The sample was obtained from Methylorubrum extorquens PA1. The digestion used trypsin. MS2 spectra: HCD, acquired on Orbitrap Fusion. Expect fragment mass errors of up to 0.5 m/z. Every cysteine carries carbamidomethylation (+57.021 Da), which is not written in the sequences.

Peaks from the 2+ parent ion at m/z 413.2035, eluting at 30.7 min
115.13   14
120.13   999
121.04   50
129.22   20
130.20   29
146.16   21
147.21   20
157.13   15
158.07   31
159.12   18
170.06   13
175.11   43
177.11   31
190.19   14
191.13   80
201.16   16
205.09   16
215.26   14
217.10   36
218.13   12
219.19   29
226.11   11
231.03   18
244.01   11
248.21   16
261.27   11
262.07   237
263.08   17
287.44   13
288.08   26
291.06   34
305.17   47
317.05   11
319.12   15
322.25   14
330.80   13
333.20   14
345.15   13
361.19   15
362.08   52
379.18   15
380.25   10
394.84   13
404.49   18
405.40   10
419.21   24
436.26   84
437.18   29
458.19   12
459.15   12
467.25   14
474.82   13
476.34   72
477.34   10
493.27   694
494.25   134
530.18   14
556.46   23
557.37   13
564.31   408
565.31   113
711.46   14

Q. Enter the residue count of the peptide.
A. A total of 9 residues.

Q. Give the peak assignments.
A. {"F immonium": 120.13, "y5": 493.27, "y6": 564.31, "b3": 262.07, "y5 isotope": 494.25, "y6 isotope": 565.31, "y4": 436.26, "y1": 175.11, "y1-NH3": 158.07, "y4 isotope": 437.18}

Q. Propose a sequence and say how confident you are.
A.
1) GGFAGGGFR (99%)

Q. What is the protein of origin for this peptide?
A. Lectin-like protein BA14k (KEC54_17715, A0AAX3WA02), residues 56 to 64; it is shared, with other genes numbering 2.

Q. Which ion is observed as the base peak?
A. The peak at m/z 120.13 is F immonium: the immonium ion of phenylalanine.